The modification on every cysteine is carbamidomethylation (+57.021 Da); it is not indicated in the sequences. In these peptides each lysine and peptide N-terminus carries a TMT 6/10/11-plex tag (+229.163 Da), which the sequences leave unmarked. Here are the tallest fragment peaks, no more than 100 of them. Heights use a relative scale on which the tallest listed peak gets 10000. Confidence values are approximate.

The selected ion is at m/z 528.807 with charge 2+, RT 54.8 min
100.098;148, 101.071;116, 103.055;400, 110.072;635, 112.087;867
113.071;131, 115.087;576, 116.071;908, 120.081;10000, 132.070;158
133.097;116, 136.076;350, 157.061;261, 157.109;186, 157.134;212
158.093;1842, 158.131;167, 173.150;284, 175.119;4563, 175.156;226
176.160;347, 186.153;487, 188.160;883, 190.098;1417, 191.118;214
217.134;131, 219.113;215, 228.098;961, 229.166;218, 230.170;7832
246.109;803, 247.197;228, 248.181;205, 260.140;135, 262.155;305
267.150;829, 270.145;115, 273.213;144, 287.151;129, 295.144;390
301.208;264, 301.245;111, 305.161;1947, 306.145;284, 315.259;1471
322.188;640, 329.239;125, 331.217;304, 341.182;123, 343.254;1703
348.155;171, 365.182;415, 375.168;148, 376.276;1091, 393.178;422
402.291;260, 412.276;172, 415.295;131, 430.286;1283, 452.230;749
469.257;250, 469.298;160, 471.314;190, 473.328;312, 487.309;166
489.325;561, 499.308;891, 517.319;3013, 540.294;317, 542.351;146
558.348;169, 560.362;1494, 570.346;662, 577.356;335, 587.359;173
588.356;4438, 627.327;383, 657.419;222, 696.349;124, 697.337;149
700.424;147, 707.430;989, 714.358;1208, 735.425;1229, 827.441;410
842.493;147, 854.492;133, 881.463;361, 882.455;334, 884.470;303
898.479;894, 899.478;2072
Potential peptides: {"ISSAFFR": "near certain, 99%"}
Formula: C47[13C]4H78N11[15N]O12 | Calculated mass: 1055.5967 Da | Explained intensity: 74% | Bond coverage: 6 of 6 | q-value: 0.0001 | Protein: Voltage-dependent L-type calcium channel subunit alpha-1S (Cacna1s, Q02789) | Taxon: Mus musculus | Measured neutral mass: 1055.599 Da | Stretches of unproven order: none
Peak labels:
- 112.087: imm(R-NH3)
- 120.081: imm(F)
- 157.109: y1-H2O
- 158.093: y1-NH3
- 175.119: y1
- 191.118: int AF-CO
- 219.113: int AF
- 228.098: int SSA-H2O
- 230.170: cleaved tag
- 246.109: int SSA
- 267.150: int FF-CO
- 295.144: int FF
- 305.161: y2-NH3
- 306.145: int SAF
- 315.259: a1
- 322.188: y2
- 343.254: b1
- 393.178: int SSAF
- 402.291: a2
- 412.276: b2-H2O
- 430.286: b2
- 452.230: y3-NH3
- 469.257: y3
- 489.325: a3
- 499.308: b3-H2O
- 517.319: b3
- 540.294: y4
- 560.362: a4
- 570.346: b4-H2O
- 588.356: b4
- 627.327: y5
- 696.349: y6-H2O
- 697.337: y6-NH3
- 707.430: a5
- 714.358: y6
- 735.425: b5

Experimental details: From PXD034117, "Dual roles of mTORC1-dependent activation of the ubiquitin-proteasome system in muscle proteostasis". The sample was prepared from Mus musculus. Sample conditions: material: skeletal muscle. Protein digestion was performed with trypsin. Note that the instrument was Q Exactive HF.